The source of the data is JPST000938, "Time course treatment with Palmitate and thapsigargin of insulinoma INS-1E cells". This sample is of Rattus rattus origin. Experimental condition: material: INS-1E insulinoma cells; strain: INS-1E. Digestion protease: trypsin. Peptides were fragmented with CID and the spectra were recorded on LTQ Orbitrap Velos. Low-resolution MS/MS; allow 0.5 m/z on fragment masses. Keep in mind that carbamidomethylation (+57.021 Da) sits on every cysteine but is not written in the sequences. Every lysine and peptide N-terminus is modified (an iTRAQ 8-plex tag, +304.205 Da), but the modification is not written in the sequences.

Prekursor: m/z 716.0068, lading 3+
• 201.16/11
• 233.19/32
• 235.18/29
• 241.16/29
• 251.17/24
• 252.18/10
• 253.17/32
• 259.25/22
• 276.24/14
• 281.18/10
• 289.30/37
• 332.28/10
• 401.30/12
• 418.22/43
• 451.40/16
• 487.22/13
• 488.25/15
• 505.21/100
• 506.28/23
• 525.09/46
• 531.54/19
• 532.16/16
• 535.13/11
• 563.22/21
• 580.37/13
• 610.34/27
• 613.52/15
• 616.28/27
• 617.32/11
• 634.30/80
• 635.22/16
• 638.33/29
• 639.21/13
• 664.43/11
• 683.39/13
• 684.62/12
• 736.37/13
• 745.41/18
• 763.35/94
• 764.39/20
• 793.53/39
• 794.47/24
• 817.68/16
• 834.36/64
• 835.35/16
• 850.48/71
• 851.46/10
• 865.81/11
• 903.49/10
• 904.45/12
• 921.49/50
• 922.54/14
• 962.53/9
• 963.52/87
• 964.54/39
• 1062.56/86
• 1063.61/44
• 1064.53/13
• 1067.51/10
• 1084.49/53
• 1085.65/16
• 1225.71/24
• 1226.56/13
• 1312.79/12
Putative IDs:
#1 TEEGEIVYSAEESENR: 99%
Molecular formula: C82[13C]7H140N23[15N]O37 | Calculated monoisotopic mass: 2145.0016 Da | Precursor error: -1.4 ppm | Explained intensity: 66% | Backbone bonds with an ion: 11 of 15 | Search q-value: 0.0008 | Measured neutral mass: 2144.999 Da
What each peak is:
- 253.17: y(4) 2+
- 289.30: y(2)
- 418.22: y(3)
- 487.22: y(4)-H2O
- 488.25: y(4)-NH3
- 505.21: y(4)
- 506.28: y(4) isotope
- 613.52: b(8) 2+
- 616.28: y(5)-H2O
- 634.30: y(5)
- 635.22: y(5) isotope
- 664.43: b(3)
- 683.39: b(10)-H2O 2+
- 745.41: y(6)-H2O
- 763.35: y(6)
- 764.39: y(6) isotope
- 834.36: y(7)
- 835.35: y(7) isotope
- 850.48: b(5)
- 851.46: b(5) isotope
- 921.49: y(8)
- 922.54: y(8) isotope
- 963.52: b(6)
- 964.54: b(6) isotope
- 1062.56: b(7)
- 1063.61: b(7) isotope
- 1084.49: y(9)
- 1085.65: y(9) isotope
- 1225.71: b(8)
- 1226.56: b(8) isotope
- 1312.79: b(9)